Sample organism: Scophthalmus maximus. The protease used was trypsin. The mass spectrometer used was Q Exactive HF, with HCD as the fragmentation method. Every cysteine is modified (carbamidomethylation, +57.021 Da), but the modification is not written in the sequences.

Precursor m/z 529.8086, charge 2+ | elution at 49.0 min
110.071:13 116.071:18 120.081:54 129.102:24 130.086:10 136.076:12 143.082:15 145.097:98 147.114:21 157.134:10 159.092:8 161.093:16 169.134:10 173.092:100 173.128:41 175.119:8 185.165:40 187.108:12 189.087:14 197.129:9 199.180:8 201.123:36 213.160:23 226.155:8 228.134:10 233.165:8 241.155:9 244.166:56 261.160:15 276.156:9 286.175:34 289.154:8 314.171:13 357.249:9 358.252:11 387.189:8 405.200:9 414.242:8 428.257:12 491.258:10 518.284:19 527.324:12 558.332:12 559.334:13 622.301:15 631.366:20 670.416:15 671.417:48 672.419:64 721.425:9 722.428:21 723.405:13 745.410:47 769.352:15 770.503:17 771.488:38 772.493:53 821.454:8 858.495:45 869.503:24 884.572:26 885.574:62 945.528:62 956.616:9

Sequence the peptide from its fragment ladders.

Precursor at m/z 529.8086 and 2+, hence neutral mass 1057.603 Da.

From a start of water plus a proton (19.018), the y ions read from the C-terminal end:
y1 147.114: +128.096 = K
y2 276.156: +129.042 = E
y3 405.200: +129.044 = E
y4 518.284: +113.084 = L/I
y5 631.366: +113.082 = L/I
y6 745.410: +114.044 = N
y7 858.495: +113.085 = L/I
y8 945.528: +87.033 = S
How far from the last y ion to MH+? 113.08 = L/I

b ladder, starting at 1.007 for a proton, read from the N-terminus:
b2 201.123: +200.116 = possibly L/I + S, or T + V
b4 428.257: +227.134 = possibly A + R, or L/I + N, or Q + V

Match = LSLNLLEEK, mass (calc.) = 1057.602 Da. Note that the steps do not separate L from I.

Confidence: confident
Matched peaks: y1-18 = 129.102, y1-17 = 130.086, y1 = 147.114, a2 = 173.128, b2 = 201.123, y2 = 276.156, y3-18 = 387.189, y3 = 405.200, b4 = 428.257, y4 = 518.284, y5 = 631.366, y6 = 745.410, y7 = 858.495, y8 = 945.528